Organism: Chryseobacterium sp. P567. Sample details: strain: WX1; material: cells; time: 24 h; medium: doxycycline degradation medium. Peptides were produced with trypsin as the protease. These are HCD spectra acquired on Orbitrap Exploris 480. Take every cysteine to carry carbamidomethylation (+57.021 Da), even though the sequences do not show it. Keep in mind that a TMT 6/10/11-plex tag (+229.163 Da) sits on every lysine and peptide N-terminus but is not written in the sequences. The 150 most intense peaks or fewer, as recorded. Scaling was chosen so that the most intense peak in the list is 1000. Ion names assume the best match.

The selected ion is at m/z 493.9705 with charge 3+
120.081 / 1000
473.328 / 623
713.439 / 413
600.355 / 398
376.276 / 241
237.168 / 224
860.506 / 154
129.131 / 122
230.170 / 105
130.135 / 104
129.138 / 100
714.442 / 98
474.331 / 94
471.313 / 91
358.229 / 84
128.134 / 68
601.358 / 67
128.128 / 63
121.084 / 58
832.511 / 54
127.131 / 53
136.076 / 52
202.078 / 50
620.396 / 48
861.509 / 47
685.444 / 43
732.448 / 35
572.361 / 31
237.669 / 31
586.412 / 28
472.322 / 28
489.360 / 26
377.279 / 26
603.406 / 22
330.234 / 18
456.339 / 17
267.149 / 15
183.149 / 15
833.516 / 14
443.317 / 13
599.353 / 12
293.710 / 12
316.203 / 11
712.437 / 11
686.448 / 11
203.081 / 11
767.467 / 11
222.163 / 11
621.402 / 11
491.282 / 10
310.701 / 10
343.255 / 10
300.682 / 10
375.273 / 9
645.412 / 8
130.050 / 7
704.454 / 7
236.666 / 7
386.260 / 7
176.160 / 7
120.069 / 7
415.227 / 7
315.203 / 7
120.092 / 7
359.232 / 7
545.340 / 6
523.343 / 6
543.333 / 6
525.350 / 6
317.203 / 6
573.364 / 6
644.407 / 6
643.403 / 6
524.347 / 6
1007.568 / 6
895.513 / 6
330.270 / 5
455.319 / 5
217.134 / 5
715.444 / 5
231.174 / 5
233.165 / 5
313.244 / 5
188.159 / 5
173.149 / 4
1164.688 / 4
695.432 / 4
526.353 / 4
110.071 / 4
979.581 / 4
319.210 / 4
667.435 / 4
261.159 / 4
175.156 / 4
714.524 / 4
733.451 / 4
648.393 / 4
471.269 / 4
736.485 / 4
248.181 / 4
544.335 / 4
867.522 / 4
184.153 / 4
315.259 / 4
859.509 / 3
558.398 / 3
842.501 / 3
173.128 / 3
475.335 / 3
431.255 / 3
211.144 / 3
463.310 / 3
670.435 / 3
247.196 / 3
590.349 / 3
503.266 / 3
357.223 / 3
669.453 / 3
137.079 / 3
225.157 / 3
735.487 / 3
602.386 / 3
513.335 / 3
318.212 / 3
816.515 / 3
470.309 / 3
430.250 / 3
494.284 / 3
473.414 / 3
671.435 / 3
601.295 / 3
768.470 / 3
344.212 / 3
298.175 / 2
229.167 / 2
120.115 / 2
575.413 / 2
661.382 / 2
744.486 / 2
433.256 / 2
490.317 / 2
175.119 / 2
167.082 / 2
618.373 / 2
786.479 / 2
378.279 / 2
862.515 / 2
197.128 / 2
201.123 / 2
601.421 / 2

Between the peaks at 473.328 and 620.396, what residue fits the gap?
The interval measures 147.068 and matches phenylalanine (F), residue mass 147.068.

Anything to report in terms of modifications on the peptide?
Nope.

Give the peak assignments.
y1 376.276
y2 473.328
y2++ 237.168
y3 620.396
y3++ 310.701
y4 767.467
b1 358.229
b2 471.313
b3 600.355
b4 713.439
b5 860.506
b6 1007.568
y2-H2O 455.319
y3-H2O 602.386
b4-H2O 695.432
b5-H2O 842.501
a1 330.234
a2 443.317
a3 572.361
a4 685.444
a5 832.511
a6 979.581
internal-LF-CO 233.165
internal-LF 261.159
imm F 120.081
tag ion 230.170
reporter ion 127.131
reporter ion 128.128
reporter ion 128.134
reporter ion 129.131
reporter ion 129.138
reporter ion 130.135
imm F M+1 121.084
tag ion M+1 231.174
y2++ M+1 237.669
b1 M+1 359.232
y1 M+1 377.279
y1 M+2 378.279
y2 M+1 474.331
y2 M+2 475.335
a3 M+1 573.364
b3 M+1 601.358
y3 M+1 621.402
a4 M+1 686.448
b4 M+1 714.442
b4 M+2 715.444
y4 M+1 768.470
a5 M+1 833.516
b5 M+1 861.509
b5 M+2 862.515

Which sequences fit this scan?
QIELFFPK
Posterior probability: 0.99

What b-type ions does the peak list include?
b1, b2, b3, b4, b5 and b6.

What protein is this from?
Outer membrane lipoprotein carrier protein LolA (EU348_12885, A0A411DNT0, Chryseobacterium indologenes), residues 163 to 170.

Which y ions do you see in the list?
y1, y2, y3 and y4.

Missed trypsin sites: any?
No missed cleavages.